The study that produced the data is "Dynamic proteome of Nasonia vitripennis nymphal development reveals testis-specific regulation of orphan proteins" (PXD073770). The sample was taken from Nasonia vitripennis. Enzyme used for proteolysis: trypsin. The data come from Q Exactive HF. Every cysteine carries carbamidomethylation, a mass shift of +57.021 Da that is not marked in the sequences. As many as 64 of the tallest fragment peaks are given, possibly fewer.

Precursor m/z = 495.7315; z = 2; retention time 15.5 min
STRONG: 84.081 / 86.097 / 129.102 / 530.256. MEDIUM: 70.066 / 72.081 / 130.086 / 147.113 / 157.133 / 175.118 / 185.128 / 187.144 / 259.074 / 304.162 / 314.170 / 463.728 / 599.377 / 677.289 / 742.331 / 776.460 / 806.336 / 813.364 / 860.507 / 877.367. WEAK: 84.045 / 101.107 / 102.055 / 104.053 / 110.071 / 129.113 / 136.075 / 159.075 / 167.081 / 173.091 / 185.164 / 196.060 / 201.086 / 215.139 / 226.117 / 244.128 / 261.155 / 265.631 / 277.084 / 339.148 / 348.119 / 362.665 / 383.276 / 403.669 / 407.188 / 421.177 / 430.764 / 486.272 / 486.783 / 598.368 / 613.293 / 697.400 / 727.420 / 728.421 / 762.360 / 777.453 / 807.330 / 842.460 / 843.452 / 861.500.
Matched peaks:
175.118: y1+
304.162: y2+
530.256: y4+
265.631: y4++
677.289: y5+
339.148: y5++
806.336: y6+
403.669: y6++
877.367: y7+
185.128: b2+
314.170: b3+
613.293: y5-CH4SO+
742.331: y6-CH4SO+
157.133: a2+
463.728: precursor-CH4SO++
173.091: AE-CO internal
201.086: AE internal
259.074: EM(+15.99)-H2O internal
277.084: EM(+15.99) internal
348.119: AEM(+15.99) internal
70.066: immonium P
84.045: immonium E-H2O
86.097: immonium L/I
102.055: immonium E
104.053: immonium M
129.113: immonium R
Best candidate: IAEM(+15.99)PEER
Match confidence: 99%
Could also be: nothing close
Molecular formula: C40H67N11O16S
Share of listed intensity explained: 51%
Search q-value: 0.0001
Protein's organism: Nasonia vitripennis
Measured neutral mass: 989.448 Da
Order not shown by the fragments: P5-E6